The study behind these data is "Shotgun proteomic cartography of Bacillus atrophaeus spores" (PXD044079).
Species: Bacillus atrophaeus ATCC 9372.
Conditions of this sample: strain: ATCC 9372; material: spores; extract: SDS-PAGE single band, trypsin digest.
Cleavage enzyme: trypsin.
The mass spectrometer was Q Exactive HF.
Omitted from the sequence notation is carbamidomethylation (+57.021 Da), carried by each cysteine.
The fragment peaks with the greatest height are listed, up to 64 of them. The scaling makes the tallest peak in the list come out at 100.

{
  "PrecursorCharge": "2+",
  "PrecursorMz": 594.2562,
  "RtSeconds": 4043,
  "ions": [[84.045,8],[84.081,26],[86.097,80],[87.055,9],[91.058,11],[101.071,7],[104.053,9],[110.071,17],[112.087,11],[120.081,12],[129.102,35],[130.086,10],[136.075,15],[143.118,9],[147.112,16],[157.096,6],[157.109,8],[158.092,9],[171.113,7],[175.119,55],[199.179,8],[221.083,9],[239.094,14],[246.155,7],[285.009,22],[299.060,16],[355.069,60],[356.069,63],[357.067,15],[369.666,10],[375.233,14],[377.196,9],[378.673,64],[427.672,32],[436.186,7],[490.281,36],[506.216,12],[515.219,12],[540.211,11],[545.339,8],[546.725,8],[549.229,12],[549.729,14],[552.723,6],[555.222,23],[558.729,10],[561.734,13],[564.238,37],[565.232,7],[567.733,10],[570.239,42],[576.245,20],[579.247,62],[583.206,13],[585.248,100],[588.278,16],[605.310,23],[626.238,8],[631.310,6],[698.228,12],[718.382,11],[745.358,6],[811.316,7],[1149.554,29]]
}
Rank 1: ASSADIDLMAR plus a calcium ion in place of two protons (+37.947 Da), site not determined
Confidence: 0.90
Protein: Cell wall hydrolase (BATR1942_19960, A0ABM5M444); Species: Bacillus atrophaeus; Neutral mass: 1186.498 Da
Peak annotations:
| m/z | ion |
|---|---|
| 86.097 | L/I immonium |
| 104.053 | M immonium |
| 112.087 | R-17 immonium |
| 157.109 | y1-18 |
| 158.092 | y1-17 |
| 175.119 | y1 |
| 246.155 | y2 |
| 377.196 | y3 |
| 427.672 | y7-17^2 |
| 436.186 | y7^2 |
| 490.281 | y4 |
| 506.216 | y9-18^2 |
| 515.219 | y9^2 |
| 549.729 | y10-18^2 |
| 558.729 | y10^2 |
| 583.206 | b6 |
| 585.248 | p-18^2 |
| 588.278 | y5-17 |
| 605.310 | y5 |
| 698.228 | b7 |
| 718.382 | y6 |
| 811.316 | b8 |